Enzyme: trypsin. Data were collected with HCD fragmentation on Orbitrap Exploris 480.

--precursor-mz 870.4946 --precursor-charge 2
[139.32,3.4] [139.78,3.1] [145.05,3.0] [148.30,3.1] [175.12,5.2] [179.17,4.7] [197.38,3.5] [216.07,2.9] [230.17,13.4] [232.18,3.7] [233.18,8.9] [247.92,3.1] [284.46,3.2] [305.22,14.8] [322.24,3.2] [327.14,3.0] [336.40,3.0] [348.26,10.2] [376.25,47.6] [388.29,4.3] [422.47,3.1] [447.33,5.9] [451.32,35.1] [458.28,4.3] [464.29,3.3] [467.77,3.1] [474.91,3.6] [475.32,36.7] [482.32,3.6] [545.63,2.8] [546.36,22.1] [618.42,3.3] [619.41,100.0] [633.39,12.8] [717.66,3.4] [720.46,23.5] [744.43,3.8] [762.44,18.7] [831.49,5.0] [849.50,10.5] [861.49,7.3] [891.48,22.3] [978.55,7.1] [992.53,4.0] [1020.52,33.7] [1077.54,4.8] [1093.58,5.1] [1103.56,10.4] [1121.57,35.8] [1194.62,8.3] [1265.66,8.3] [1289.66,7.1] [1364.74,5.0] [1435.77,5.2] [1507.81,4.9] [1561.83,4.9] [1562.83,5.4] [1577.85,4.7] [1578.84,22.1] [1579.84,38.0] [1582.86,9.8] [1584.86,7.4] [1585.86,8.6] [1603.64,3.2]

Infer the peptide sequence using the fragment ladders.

The precursor m/z of 870.4946 at charge 2+ translates to a neutral mass of 1738.975 Da.

Beginning at water plus a proton (19.018), read the y ions from the C-terminus:
y1 451.32: +432.30 = K(+304.21)
y3 619.41: +168.09 = a gap (could be A + P, in either order)
y4 720.46: +101.05 = T
y5 849.50: +129.04 = E
y6 978.55: +129.05 = E
y8 1194.62: +216.07 = a gap (could be D + T, or E + S, in either order)
y9 1265.66: +71.04 = A
y10 1364.74: +99.08 = V
From the final y ion to the full peptide (MH+): 375.24 = A with the terminal +304.21

Take a proton (1.007) as the start and read the b series from the N-terminus:
b1 376.25: +375.24 = A with the terminal +304.21
b2 475.32: +99.07 = V
b3 546.36: +71.04 = A
b4 633.39: +87.03 = S
b5 762.44: +129.05 = E
b6 891.48: +129.04 = E
b7 1020.52: +129.04 = E
b8 1121.57: +101.05 = T
b10 1289.66: +168.09 = a gap (could be A + P, in either order)
From the final b ion to the full peptide (MH+, water subtracted): 432.31 = K(+304.21)

Partial sequence: [TMTpro]-AVASEEET<168.09>K[TMTpro].

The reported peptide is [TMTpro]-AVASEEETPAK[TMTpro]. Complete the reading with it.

PA weighs 168.090, for the gap of 168.09.
Peptide mass: 1738.960 Da (calculated).

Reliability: high, 99%
Identified fragments:
* 305.22 = intact tag
* 348.26 = a1
* 376.25 = b1
* 447.33 = a2
* 451.32 = y1
* 475.32 = b2
* 546.36 = b3
* 619.41 = y3
* 633.39 = b4
* 720.46 = y4
* 744.43 = b5-H2O
* 762.44 = b5
* 831.49 = y5-H2O
* 849.50 = y5
* 861.49 = prec-H2O^2+
* 891.48 = b6
* 978.55 = y6
* 992.53 = a7
* 1020.52 = b7
* 1093.58 = a8
* 1103.56 = b8-H2O
* 1121.57 = b8
* 1194.62 = y8
* 1265.66 = y9
* 1289.66 = b10
* 1364.74 = y10